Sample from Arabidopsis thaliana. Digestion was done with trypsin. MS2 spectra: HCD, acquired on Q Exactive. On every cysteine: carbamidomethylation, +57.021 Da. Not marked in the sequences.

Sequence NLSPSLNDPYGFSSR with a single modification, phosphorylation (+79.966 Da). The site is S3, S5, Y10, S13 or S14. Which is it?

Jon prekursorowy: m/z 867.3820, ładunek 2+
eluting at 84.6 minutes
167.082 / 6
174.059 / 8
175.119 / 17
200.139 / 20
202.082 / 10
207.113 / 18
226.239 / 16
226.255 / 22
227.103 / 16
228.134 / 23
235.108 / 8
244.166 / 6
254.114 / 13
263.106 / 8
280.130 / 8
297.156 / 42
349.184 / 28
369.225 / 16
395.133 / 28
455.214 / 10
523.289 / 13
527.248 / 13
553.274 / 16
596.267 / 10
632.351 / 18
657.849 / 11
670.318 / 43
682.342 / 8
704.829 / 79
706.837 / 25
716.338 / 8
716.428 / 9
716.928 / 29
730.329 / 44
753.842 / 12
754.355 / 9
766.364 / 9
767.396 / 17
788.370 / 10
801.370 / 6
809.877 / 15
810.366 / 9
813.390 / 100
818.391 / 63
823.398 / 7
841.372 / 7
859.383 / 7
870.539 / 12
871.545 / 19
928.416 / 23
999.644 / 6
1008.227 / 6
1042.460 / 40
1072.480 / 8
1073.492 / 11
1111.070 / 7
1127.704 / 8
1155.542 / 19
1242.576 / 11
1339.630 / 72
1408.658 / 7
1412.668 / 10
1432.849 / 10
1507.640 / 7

NLS[+79.9663]PSLNDPYGFSSR, modified at S3. With the modification on S3 there is a fit to b3+ at 395.133, y12++ at 670.318 and y12+ at 1339.630; with it on S5 there is not. The site that agrees with y12++ at 670.318, y7+ at 813.390 and y12+ at 1339.630 is S3 and not Y10. The evidence from y12++ at 670.318, y7+ at 813.390 and y12+ at 1339.630 fits S3 and not S13.

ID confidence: 99%
What each peak is:
175.119 → y1+
200.139 → a2+
207.113 → int FS-CO
228.134 → b2+
235.108 → int FS
297.156 → b3-H3PO4+
349.184 → y3+
395.133 → b3+
527.248 → int PSLND
553.274 → y5+
670.318 → y12++
704.829 → y13-H3PO4++
716.338 → y6+
810.366 → y14++
813.390 → y7+
818.391 → prec-H3PO4++
823.398 → b8-H3PO4+
928.416 → y8+
1042.460 → y9+
1155.542 → y10+
1242.576 → y11+
1339.630 → y12+
1408.658 → y13-H3PO4+